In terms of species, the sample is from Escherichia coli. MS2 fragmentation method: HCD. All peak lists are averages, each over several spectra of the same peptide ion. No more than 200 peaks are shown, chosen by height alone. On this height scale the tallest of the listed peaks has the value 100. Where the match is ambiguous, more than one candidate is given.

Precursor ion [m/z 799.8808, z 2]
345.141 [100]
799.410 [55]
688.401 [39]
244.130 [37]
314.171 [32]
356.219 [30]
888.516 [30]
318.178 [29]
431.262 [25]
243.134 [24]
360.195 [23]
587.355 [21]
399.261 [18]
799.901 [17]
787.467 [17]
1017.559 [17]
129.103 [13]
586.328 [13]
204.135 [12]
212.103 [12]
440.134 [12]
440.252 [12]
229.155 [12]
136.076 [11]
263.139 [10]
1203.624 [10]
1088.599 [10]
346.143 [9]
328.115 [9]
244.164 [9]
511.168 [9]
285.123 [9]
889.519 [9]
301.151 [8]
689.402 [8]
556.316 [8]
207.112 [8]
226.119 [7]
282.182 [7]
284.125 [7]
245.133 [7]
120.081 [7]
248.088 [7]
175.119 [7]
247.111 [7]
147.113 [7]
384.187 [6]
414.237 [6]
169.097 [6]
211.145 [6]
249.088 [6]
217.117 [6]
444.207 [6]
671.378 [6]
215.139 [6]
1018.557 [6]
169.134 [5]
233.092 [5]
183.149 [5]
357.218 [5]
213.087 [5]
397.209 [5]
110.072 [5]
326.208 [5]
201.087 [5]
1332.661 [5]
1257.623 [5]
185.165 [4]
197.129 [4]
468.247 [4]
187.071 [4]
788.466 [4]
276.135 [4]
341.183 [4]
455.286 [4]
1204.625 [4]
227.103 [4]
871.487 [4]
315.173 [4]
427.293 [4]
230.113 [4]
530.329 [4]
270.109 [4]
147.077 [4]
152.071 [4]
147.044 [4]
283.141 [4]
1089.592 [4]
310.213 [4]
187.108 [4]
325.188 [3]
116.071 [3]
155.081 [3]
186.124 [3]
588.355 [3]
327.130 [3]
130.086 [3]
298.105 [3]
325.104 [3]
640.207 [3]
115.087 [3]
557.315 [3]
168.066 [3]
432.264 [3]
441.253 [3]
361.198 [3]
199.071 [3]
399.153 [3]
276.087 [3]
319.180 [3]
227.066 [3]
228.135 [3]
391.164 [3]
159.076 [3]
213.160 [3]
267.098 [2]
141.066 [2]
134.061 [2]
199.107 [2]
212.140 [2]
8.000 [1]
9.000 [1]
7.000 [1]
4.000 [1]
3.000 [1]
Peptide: AY(diox)EDAETVTGVINGK
Certainty: 99%
Modified residues: dioxidation on Y2; Molecular formula: C67H107N17O28; Bond coverage: 13 of 14; Organism: Escherichia coli
Fragment annotation: 129.10 -> y1-18 | 130.09 -> y1-17 | 136.08 -> imm(Y) | 147.11 -> y1 | 186.12 -> y2-18 | 187.11 -> y2-17 | 204.14 -> y2 | 249.09 -> b2-18 | 267.10 -> b2 | 301.15 -> y3-17 | 318.18 -> y3 | 319.18 -> y3 isotope | 357.22 -> int VTGV | 414.24 -> y4-17 | 431.26 -> y4 | 432.26 -> y4 isotope | 440.13 -> int Y(diox)ED | 511.17 -> b4 | 530.33 -> y5 | 587.36 -> y6 | 588.36 -> y6 isotope | 671.38 -> y7-17 | 688.40 -> y7 | 689.40 -> y7 isotope | 787.47 -> y8 | 788.47 -> y8 isotope | 871.49 -> y9-17 | 888.52 -> y9 | 889.52 -> y9 isotope | 1017.56 -> y10 | 1018.56 -> y10 isotope | 1088.60 -> y11 | 1089.59 -> y11 isotope | 1203.62 -> y12 | 1204.63 -> y12 isotope | 1332.66 -> y13